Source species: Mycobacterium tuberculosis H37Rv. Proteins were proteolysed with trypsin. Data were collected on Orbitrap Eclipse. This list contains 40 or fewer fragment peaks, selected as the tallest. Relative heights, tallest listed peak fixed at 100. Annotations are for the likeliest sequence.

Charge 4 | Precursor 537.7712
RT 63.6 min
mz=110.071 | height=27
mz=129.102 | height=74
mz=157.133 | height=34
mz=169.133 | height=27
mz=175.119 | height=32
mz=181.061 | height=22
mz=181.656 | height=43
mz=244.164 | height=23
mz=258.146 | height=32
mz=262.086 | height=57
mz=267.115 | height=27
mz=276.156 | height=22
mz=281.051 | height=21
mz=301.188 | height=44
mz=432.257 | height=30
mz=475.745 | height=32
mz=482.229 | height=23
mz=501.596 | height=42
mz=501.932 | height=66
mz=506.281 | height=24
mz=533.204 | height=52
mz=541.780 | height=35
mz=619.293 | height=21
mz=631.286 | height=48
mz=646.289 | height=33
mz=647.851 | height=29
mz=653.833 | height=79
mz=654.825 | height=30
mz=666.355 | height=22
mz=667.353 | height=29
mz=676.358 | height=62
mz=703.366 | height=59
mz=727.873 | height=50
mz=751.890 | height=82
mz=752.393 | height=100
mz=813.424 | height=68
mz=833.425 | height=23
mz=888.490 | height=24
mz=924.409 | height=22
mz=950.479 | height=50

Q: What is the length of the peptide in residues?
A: Residue count: 19.

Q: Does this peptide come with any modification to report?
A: Yes, the peptide carries oxidation on M2.

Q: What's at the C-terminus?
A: R, arginine.

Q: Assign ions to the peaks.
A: {"175.12": "y1 +R", "676.36": "y6", "813.42": "y7 +H", "950.48": "y8 +H", "475.75": "y8²⁺", "653.83": "y11²⁺ +DQI", "703.37": "y12²⁺ +V", "751.89": "y13²⁺ +P", "501.60": "y13³⁺", "262.09": "b2 +NM[+15.9949]", "533.20": "b5 +VGD", "646.29": "b6 +I", "110.07": "immonium H", "501.93": "y13³⁺ isotope", "752.39": "y13²⁺ isotope"}

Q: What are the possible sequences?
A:
* NM[+15.9949]VGDIPVDQIHHSETLAR	probable, 90%

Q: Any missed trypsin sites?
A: It has none.

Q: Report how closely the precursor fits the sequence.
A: By calculation the m/z is 537.7680, which means an error of +5.9 ppm.

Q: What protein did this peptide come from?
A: Probable oxidoreductase EphD (ephD, P9WGS3), residues 194 to 212.